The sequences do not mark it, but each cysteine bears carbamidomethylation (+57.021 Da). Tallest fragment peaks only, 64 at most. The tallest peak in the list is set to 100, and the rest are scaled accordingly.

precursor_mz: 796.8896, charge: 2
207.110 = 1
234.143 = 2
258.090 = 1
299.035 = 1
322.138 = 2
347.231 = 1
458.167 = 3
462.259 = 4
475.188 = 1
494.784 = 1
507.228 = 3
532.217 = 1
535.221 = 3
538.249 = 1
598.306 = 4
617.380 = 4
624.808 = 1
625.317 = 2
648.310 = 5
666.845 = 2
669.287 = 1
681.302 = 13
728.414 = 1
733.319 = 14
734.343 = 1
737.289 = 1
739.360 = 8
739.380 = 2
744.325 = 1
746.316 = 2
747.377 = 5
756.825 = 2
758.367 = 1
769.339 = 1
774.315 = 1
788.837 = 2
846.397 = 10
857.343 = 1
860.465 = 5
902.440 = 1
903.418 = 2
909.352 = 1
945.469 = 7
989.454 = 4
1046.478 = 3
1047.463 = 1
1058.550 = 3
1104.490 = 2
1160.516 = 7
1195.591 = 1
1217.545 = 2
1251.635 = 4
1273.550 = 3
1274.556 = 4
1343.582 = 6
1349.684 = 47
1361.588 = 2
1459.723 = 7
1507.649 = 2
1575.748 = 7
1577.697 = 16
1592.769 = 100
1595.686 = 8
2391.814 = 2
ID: DQPGHLVLPCAEEK
Chance of being right: 0.99
Also possible: n/a
Mods: only the fixed ones
Chemical formula: C68H109N19O23S
Theoretical neutral mass: 1591.7664 Da
Mass error: -1.1 ppm
Order not fixed by the main ion series: P3-G4, P9-K14
Labelled peaks: {"internal PCAE": 458.17, "a5": 507.23, "b5": 535.22, "y10²⁺": 598.31, "internal PGHLVL": 617.38, "b6": 648.31, "y12-NH3²⁺": 666.85, "y6": 733.32, "y13²⁺": 739.38, "b7": 747.38, "y7": 846.40, "b8": 860.47, "y8": 945.47, "y9": 1058.55, "y10": 1195.59, "y12": 1349.68, "y13-H2O": 1459.72, "parent": 1592.77}

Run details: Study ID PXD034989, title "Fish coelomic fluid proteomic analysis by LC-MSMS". Digestion enzyme: trypsin. Run on timsTOF Pro.